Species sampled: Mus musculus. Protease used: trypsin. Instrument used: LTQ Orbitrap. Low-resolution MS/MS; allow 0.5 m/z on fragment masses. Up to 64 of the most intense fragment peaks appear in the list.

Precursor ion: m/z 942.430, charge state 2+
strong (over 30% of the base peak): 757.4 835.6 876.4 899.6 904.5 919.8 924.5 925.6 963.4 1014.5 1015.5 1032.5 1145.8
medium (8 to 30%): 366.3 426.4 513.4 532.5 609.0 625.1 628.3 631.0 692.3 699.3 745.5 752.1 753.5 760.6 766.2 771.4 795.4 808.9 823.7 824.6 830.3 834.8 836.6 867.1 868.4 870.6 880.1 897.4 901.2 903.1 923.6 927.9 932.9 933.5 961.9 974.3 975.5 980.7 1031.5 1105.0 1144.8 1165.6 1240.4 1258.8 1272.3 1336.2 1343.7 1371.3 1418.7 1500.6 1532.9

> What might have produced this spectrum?
YGMNC[Carbamidomethyl]LIQFEDFANR[Label:13C(6)]
Probability: 99%

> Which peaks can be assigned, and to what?
366.3 -> y3; 513.4 -> y4; 628.3 -> y5; 757.4 -> y6; 904.5 -> y7; 1032.5 -> y8; 1145.8 -> y9; 1258.8 -> y10; 1418.7 -> y11; 1532.9 -> y12; 980.7 -> b8; 963.4 -> b8-NH3; 933.5 -> precursor-H2O 2+

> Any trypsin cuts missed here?
No.

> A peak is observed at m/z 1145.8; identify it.
At m/z 1145.8 the ion is y9, which denotes the last 9 residues (IQFEDFANR), charge 1+.

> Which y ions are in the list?
y3, y4, y5, y6, y7, y8, y9, y10, y11 and y12.

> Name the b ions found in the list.
b8.